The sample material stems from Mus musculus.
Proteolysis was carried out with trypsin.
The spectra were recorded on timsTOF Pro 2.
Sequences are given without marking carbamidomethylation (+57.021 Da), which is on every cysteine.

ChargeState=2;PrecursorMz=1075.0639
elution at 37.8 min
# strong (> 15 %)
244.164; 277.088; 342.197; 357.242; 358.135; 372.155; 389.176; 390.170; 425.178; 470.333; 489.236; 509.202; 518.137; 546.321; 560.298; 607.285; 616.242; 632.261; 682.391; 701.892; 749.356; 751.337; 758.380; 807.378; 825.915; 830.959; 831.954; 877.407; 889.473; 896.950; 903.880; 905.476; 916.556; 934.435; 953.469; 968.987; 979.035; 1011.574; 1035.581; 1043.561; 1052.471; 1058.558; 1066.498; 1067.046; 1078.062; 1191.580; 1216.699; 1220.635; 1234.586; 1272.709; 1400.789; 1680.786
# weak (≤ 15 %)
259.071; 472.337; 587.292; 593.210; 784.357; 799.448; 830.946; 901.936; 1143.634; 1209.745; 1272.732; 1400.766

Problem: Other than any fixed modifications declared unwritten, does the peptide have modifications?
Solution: Yes. Reportable: oxidation on M4 and oxidation on M13.

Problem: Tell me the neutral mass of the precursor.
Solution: By the relation M = (m/z − 1.00728) × 2, M is 2148.113 Da.

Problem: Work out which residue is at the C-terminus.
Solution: K = lysine.

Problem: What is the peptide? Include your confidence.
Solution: VLEM[Oxidation]PYQGGELSM[Oxidation]VILLPK [0.99]

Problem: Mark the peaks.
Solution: 244.164 [y2+ +PK], 470.333 [y4+ +LL], 916.556 [y8+], 1272.732 [y12+], 1400.789 [y13+ +Q], 830.959 [y15++ +PY], 968.987 [y17++ +EM[Oxidation]], 342.197 [b3+ +VLE], 489.236 [b4+ +M[Oxidation]], 749.356 [b6+ +PY], 877.407 [b7+ +Q], 934.435 [b8+ +G], 372.155 [internal-QGGE], 390.170 [internal-LEM[Oxidation]]

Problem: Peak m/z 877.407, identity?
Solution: That peak, m/z 877.407, is b7+: the first 7 residues (VLEMPYQ), charge 1+.

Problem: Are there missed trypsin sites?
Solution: Missed cleavages: none.